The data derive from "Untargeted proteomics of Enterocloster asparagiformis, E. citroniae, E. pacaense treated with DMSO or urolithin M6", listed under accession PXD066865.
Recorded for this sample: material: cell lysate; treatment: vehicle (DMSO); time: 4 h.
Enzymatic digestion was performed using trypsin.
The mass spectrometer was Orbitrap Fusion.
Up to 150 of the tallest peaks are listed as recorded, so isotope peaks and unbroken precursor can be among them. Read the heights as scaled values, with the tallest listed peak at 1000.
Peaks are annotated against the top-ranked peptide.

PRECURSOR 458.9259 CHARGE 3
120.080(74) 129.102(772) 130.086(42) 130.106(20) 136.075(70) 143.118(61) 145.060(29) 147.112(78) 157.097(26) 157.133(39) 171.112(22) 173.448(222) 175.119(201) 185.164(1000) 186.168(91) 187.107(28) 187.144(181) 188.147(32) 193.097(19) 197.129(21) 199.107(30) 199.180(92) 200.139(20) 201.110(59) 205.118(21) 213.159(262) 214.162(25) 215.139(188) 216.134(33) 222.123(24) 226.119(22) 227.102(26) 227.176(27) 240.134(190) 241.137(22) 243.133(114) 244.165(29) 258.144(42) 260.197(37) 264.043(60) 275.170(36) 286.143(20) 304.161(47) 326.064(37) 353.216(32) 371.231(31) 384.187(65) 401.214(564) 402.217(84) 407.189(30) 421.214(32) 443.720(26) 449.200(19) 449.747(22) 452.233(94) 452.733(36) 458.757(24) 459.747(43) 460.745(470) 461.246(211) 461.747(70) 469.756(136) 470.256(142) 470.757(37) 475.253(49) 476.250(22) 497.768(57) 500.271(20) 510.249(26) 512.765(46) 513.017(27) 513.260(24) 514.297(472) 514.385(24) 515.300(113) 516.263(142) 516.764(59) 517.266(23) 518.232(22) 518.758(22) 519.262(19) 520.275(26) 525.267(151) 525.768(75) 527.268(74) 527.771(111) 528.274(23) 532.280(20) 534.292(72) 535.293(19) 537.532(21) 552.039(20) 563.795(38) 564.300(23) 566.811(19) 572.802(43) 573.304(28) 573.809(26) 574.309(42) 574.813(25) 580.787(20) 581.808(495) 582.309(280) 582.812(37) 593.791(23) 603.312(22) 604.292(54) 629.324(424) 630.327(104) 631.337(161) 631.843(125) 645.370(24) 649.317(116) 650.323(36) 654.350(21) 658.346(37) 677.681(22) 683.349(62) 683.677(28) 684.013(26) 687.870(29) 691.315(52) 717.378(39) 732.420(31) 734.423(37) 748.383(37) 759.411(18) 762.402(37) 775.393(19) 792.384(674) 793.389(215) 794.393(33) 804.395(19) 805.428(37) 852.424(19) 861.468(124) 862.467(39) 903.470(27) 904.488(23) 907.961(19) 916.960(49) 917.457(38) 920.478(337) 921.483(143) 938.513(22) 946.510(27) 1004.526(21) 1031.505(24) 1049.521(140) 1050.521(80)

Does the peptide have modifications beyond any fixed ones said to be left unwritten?
No modifications to list.

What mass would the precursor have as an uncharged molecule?
Taking the proton mass 1.00728 off the m/z and then multiplying by 3 gives 1373.756 Da.

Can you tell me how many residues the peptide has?
Length: 11 residues.

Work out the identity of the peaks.
185.164 a2, 792.384 y6, 401.214 y3, 581.808 y9^2+, 514.297 y4, 460.745 y7^2+, 629.324 y5, 920.478 y7, 582.309 y9^2+ iso1, 213.159 b2, 793.389 y6 iso1, 461.246 y7^2+ iso1, 175.119 y1, 240.134 internal EK-H2O, 215.139 internal IE-CO, 631.337 y10^2+, 525.267 y8^2+, 921.483 y7 iso1, 516.263 y8-H2O^2+, 1049.521 y8, 631.843 y10^2+ iso1, 861.468 b7, 243.133 internal IE, 515.300 y4 iso1, 630.327 y5 iso1, 452.233 y7-NH3^2+, 186.168 a2 iso1, 402.217 y3 iso1, 1050.521 y8 iso1, 525.768 y8^2+ iso1, 534.292 internal IEKY, 136.075 Imm-Y, 461.747 y7^2+ iso2, 384.187 y3-NH3, 201.110 y3^2+, 516.764 y8-H2O^2+ iso1, 304.161 y2, 572.802 y9-H2O^2+, 258.144 internal EK, 862.467 b7 iso1, 582.812 y9^2+ iso2, 452.733 y7-NH3^2+ iso1, 794.393 y6 iso2, 407.189 internal KYD, 199.107 internal PE-CO, 573.304 y9-H2O^2+ iso1, 520.275 internal KYDI, 227.102 internal PE, 573.809 y9-H2O^2+ iso2, 214.162 b2 iso1, 1031.505 y8-H2O, 517.266 y8-H2O^2+ iso2, 241.137 internal EK-H2O iso1, 535.293 internal IEKY iso1

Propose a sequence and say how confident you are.
LVIEKYDIPER
Certainty: secure

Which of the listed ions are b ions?
b2 and b7.

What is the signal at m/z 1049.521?
m/z 1049.521 is due to y8, that is, the last 8 residues (EKYDIPER), charge 1+.